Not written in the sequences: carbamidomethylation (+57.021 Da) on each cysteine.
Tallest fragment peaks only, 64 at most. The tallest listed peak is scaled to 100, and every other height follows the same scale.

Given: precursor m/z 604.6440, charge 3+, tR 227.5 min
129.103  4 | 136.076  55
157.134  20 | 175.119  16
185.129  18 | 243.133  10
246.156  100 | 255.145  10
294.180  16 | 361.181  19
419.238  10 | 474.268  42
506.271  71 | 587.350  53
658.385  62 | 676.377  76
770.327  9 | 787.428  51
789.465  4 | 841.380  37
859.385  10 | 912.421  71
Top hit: FAAHDDIAALEALIDAR
Estimated confidence: good, 90%
Modified residues: none
Elemental formula: C80H126N22O26
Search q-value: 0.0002
Protein's organism: Pseudomonas putida
Observed mass: 1810.910 Da
Order not fixed by the main ion series: F1-A8
Assigned peaks: IA-CO internal at 157.134, y1 at 175.119, IA internal at 185.129, LE internal at 243.133, y2 at 246.156, y5++ at 294.180, y3 at 361.181, y4 at 474.268, y5 at 587.350, y6 at 658.385, y7 at 787.428, b8 at 841.380, b9 at 912.421

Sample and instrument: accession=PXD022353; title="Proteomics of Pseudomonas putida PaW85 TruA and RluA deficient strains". Organism of origin: Pseudomonas putida KT2440. Sample details: strain: PaW85 (KT2440 isogenic); material: whole cells; genotype: wild type; medium: M9 glucose + casamino acids; time: mid-log phase. Digestion protease: trypsin. The instrument used was LTQ Orbitrap XL.